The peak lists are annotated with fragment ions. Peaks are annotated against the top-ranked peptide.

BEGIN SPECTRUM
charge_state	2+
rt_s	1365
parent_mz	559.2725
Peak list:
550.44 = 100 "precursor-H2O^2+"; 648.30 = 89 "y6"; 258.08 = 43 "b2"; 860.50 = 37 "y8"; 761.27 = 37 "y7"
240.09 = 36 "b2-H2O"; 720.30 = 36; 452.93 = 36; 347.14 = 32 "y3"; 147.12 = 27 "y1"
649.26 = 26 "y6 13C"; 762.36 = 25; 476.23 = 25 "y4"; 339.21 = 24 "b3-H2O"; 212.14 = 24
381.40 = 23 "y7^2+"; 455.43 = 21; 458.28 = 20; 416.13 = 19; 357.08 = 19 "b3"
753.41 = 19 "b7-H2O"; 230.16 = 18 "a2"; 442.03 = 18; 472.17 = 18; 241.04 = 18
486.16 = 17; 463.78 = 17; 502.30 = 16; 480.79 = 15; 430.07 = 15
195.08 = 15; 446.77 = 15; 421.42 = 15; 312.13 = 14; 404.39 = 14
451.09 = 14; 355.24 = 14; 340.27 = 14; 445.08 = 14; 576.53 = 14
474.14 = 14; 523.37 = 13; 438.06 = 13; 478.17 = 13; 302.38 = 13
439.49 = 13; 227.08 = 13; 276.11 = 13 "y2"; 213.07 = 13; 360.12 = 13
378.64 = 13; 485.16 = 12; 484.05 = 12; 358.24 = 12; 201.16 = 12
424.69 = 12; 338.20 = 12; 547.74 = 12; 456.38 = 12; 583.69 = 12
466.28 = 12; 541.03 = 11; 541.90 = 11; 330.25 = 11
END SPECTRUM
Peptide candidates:
* QEVIGDQ(deam)AEK | 98%
Mods: deamidation on Q7; Calculated mass: 1116.5299 Da; Mass error: +0.5 ppm; Intensity explained: 43%; Bonds covered: 7 of 9; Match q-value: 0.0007; From protein: Chromodomain-helicase-DNA-binding protein 8 (CHD8, Q9HCK8); Location: 1589-1598; Species: Homo sapiens; Observed mass: 1116.530 Da

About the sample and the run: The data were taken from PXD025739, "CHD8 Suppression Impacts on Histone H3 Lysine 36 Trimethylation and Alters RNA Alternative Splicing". Sample origin: Homo sapiens. Sample details: strain: iPSC-derived neural progenitor line GM8330-8; material: nuclear fraction; treatment: CHD8 immunoprecipitation (antibody NB100-60418, C-terminal); extract: co-immunoprecipitate, in-gel trypsin digest. Protein digestion was performed with trypsin. Note that the data were acquired on Orbitrap Fusion with HCD fragmentation. Low-resolution MS/MS; allow 0.5 m/z on fragment masses.